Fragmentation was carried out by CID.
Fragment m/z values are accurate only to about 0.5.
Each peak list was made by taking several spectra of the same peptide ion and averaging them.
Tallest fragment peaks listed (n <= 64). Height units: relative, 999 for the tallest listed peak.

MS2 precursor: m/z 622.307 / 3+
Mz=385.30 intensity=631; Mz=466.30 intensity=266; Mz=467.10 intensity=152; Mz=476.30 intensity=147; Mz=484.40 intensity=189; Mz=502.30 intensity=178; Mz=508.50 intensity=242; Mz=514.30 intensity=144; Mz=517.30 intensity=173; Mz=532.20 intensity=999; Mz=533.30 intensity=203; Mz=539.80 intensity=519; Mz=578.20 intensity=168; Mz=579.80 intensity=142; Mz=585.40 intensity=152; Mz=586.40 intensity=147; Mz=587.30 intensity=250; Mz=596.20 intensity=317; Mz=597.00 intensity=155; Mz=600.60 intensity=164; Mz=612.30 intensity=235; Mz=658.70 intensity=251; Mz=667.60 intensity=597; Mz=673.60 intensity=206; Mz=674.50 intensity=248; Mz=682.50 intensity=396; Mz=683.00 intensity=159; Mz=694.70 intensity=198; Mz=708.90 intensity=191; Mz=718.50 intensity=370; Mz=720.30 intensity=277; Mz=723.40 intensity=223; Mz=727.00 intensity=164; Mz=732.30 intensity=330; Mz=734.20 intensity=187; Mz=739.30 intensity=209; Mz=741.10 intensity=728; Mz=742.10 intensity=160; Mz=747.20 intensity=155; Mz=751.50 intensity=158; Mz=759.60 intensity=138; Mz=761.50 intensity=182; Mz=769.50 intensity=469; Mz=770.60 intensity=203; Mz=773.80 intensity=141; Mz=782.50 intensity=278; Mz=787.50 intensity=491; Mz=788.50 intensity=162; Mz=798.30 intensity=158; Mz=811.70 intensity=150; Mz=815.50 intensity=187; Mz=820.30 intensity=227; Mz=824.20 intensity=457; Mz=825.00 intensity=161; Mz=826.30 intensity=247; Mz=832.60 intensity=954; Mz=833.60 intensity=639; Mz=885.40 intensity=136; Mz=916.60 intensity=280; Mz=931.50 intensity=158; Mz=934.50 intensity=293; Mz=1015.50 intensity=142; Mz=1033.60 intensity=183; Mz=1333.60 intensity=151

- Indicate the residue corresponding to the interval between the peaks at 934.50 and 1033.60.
  The distance between the peaks is 99.10, which fits the residue mass of valine (V), 99.07.

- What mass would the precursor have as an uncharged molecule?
  Evaluating 3 × (m/z − 1.00728) gives 1863.899 Da.

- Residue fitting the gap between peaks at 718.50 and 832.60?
  Gap 114.10: asparagine (N), residue mass 114.04.

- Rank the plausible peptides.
  SLTSLGDIFVNDAFGTAH 0.99

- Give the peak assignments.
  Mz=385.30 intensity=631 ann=y4; Mz=466.30 intensity=266 ann=y9(2+); Mz=467.10 intensity=152 ann=?; Mz=476.30 intensity=147 ann=?; Mz=484.40 intensity=189 ann=b5-H2O; Mz=502.30 intensity=178 ann=b5; Mz=508.50 intensity=242 ann=b10-H2O(2+); Mz=514.30 intensity=144 ann=y5-H2O; Mz=517.30 intensity=173 ann=b10(2+); Mz=532.20 intensity=999 ann=y5; Mz=533.30 intensity=203 ann=y5 M+1; Mz=539.80 intensity=519 ann=y10(2+); Mz=578.20 intensity=168 ann=?; Mz=579.80 intensity=142 ann=?; Mz=585.40 intensity=152 ann=y6-H2O; Mz=586.40 intensity=147 ann=?; Mz=587.30 intensity=250 ann=?; Mz=596.20 intensity=317 ann=y11(2+); Mz=597.00 intensity=155 ann=?; Mz=600.60 intensity=164 ann=?; Mz=612.30 intensity=235 ann=?; Mz=658.70 intensity=251 ann=?; Mz=667.60 intensity=597 ann=b13(2+); Mz=673.60 intensity=206 ann=?; Mz=674.50 intensity=248 ann=b7; Mz=682.50 intensity=396 ann=y13(2+); Mz=683.00 intensity=159 ann=?; Mz=694.70 intensity=198 ann=?; Mz=708.90 intensity=191 ann=?; Mz=718.50 intensity=370 ann=y7; Mz=720.30 intensity=277 ann=?; Mz=723.40 intensity=223 ann=?; Mz=727.00 intensity=164 ann=?; Mz=732.30 intensity=330 ann=b14-H2O(2+); Mz=734.20 intensity=187 ann=?; Mz=739.30 intensity=209 ann=y14(2+); Mz=741.10 intensity=728 ann=b14(2+); Mz=742.10 intensity=160 ann=?; Mz=747.20 intensity=155 ann=?; Mz=751.50 intensity=158 ann=?; Mz=759.60 intensity=138 ann=?; Mz=761.50 intensity=182 ann=?; Mz=769.50 intensity=469 ann=b15(2+); Mz=770.60 intensity=203 ann=?; Mz=773.80 intensity=141 ann=?; Mz=782.50 intensity=278 ann=y15(2+); Mz=787.50 intensity=491 ann=b8; Mz=788.50 intensity=162 ann=b8 M+1; Mz=798.30 intensity=158 ann=?; Mz=811.70 intensity=150 ann=?; Mz=815.50 intensity=187 ann=y8-NH3; Mz=820.30 intensity=227 ann=b16(2+); Mz=824.20 intensity=457 ann=?; Mz=825.00 intensity=161 ann=?; Mz=826.30 intensity=247 ann=?; Mz=832.60 intensity=954 ann=y8; Mz=833.60 intensity=639 ann=y8 M+1; Mz=885.40 intensity=136 ann=?; Mz=916.60 intensity=280 ann=b9-H2O; Mz=931.50 intensity=158 ann=y9; Mz=934.50 intensity=293 ann=b9; Mz=1015.50 intensity=142 ann=?; Mz=1033.60 intensity=183 ann=b10; Mz=1333.60 intensity=151 ann=b13